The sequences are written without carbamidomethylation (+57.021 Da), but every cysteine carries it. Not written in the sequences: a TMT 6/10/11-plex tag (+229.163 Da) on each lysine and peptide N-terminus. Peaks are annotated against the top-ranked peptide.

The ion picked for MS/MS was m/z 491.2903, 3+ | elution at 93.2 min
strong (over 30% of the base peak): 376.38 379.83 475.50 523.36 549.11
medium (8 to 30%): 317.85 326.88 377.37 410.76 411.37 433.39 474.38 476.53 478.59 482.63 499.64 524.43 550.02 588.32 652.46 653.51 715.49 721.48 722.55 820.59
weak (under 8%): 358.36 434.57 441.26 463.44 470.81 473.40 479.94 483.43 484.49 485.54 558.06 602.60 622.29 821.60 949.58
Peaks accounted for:
ion	m/z
b6++	475.50
y1	376.38
b7++	549.11
y2	523.36
b5++	410.76
y3	652.46
b4	721.48
y2 isotope	524.43
b2-H2O	474.38
y1 isotope	377.37
y3 isotope	653.51
y3++	326.88
b4 isotope	722.55
b5	820.59
precursor-H2O+++	485.54
b5 isotope	821.60
b6	949.58
y1-H2O	358.36
Proposed peptides:
  VYTQVEFK (secure)
Molecular formula: C64[13C]8H112N12[15N]2O18
Calculated mass: 1470.8488 Da
Mass error: +0.2 ppm
Intensity explained: 65%
Backbone bonds with an ion: 4 of 7
Protein: Large ribosomal subunit protein mL40 (MRPL40, Q9NQ50)
Position in protein: 198-205
Taxon: Homo sapiens
Observed mass: 1470.849 Da
Residues the ladder does not order: V1-Q4

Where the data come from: The origin of the sample is Homo sapiens. Digest: trypsin. Setup: Orbitrap Fusion Lumos, CID. Fragments were measured at unit resolution, so match them within 0.5 m/z.